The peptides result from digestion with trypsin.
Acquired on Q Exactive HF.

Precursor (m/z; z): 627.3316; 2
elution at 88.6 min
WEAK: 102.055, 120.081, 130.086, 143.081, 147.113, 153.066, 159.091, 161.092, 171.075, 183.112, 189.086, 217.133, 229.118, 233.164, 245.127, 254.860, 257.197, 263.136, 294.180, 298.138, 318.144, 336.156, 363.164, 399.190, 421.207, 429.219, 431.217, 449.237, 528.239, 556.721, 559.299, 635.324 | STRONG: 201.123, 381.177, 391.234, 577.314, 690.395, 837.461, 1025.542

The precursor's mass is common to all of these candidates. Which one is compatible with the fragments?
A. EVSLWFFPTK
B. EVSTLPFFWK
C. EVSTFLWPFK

Option C: EVSTFLWPFK. Matches (b and y ions) = 3 for A, 4 for B and 8 for C.

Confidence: 0.99
Annotation:
- a1, 102.055
- Imm-F, 120.081
- y1-NH3, 130.086
- y1, 147.113
- Imm-W, 159.091
- int ST-CO, 161.092
- int ST-H2O, 171.075
- int ST, 189.086
- a2, 201.123
- int PF-CO, 217.133
- b2, 229.118
- int PF, 245.127
- y2, 294.180
- b3-H2O, 298.138
- int STF-H2O, 318.144
- int STF, 336.156
- y3, 391.234
- b4-H2O, 399.190
- int STFL, 449.237
- y4-H2O, 559.299
- y4, 577.314
- y5, 690.395
- y6, 837.461
- y8, 1025.542